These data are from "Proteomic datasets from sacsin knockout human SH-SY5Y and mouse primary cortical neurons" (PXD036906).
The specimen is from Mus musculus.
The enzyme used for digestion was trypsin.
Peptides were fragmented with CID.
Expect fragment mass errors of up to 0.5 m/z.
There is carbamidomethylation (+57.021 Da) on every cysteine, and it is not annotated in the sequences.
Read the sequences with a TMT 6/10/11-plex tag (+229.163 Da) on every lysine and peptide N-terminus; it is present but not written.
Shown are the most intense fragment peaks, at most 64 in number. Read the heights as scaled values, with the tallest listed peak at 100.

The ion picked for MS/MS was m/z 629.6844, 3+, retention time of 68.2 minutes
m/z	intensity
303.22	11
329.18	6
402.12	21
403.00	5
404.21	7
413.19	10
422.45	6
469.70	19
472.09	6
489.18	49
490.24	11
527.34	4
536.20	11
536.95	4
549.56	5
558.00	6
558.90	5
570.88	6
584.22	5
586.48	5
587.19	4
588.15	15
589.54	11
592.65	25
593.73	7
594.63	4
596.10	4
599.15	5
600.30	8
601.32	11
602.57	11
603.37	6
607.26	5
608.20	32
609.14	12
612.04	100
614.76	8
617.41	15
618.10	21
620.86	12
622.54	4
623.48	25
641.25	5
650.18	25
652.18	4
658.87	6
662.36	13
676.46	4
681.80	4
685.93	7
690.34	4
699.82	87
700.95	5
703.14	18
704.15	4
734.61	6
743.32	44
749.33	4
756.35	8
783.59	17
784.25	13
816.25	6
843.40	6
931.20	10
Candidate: VTAGPTSLDLDVSVQR - 99%
Molecular formula: C78[13C]4H140N21[15N]O28
Monoisotopic mass: 1886.0312 Da
Mass error: +0.1 ppm
Explained intensity: 45%
Cleavages seen: 10 of 15
Protein: Serine/threonine-protein kinase MRCK alpha (Cdc42bpa, Q3UU96)
Location: 418-433
Taxon: Mus musculus
Order not shown by the fragments: T2-T6, Q15-R16
Peaks accounted for: y2 (303.22), b1 (329.18), y3 (402.12), y3 M+1 (403.00), b8-H2O²⁺ (469.70), y4 (489.18), y4 M+1 (490.24), b9²⁺ (536.20), y5 (588.15), b10²⁺ (592.65), b11²⁺ (650.18), b12²⁺ (699.82), y6 (703.14), y6 M+1 (704.15), b13²⁺ (743.32), b6 (756.35), y7 (816.25), b7 (843.40), y8 (931.20)